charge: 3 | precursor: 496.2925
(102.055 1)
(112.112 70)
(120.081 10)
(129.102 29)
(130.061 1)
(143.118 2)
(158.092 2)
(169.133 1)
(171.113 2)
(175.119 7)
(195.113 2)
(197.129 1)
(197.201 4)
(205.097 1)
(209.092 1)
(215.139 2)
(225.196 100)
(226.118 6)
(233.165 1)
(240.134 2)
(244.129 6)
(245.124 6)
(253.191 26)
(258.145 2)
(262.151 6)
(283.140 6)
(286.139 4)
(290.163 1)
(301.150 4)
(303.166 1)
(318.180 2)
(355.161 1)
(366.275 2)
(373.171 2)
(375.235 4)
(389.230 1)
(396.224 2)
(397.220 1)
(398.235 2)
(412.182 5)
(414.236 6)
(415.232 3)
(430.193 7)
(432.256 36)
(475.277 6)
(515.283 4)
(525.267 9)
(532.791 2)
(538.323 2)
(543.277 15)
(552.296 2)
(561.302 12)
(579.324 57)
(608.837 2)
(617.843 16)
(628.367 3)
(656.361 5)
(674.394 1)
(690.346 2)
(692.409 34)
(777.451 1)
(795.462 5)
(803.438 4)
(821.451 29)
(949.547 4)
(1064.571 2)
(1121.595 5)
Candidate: [+26.0157]-LIIGDKEIFGISR - 85%
Monoisotopic mass: 1485.8555 Da
Intensity explained: 83%
Bonds covered: 11 of 12
Order not shown by the fragments: L1-I2
Ion assignments: 175.12 -> y1, 262.15 -> y2, 375.24 -> y3, 432.26 -> y4, 579.32 -> y5, 290.16 -> y5^2, 692.41 -> y6, 821.45 -> y7, 949.55 -> y8, 475.28 -> y8^2, 1064.57 -> y9, 532.79 -> y9^2, 1121.60 -> y10, 561.30 -> y10^2, 617.84 -> y11^2, 253.19 -> b2, 366.28 -> b3, 538.32 -> b5, 795.46 -> b7, 398.24 -> b7^2, 158.09 -> y1-17, 245.12 -> y2-17, 415.23 -> y4-17, 803.44 -> y7-18, 552.30 -> y10-18^2, 608.84 -> y11-18^2, 777.45 -> b7-18, 389.23 -> b7-18^2, 112.11 -> a1, 225.20 -> a2, 143.12 -> int. IG-28, 171.11 -> int. IG, 205.10 -> int. FG, 240.13 -> int. KE-18, 244.13 -> int. DK, 258.15 -> int. KE, 286.14 -> int. IGD, 301.15 -> int. GDK, 318.18 -> int. IFG, 355.16 -> int. DKE-18, 373.17 -> int. DKE, 414.24 -> int. IGDK, 430.19 -> int. GDKE, 102.06 -> E immonium, 120.08 -> F immonium

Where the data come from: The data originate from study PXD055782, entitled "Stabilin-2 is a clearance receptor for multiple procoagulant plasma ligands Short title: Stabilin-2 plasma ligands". Species: Homo sapiens. The sample: material: cultured cells incubated with human plasma; treatment: human plasma and biotin (TurboID proximity labeling); extract: streptavidin pull-down of biotinylated proteins. The protease here was trypsin. Setup: Q Exactive, HCD.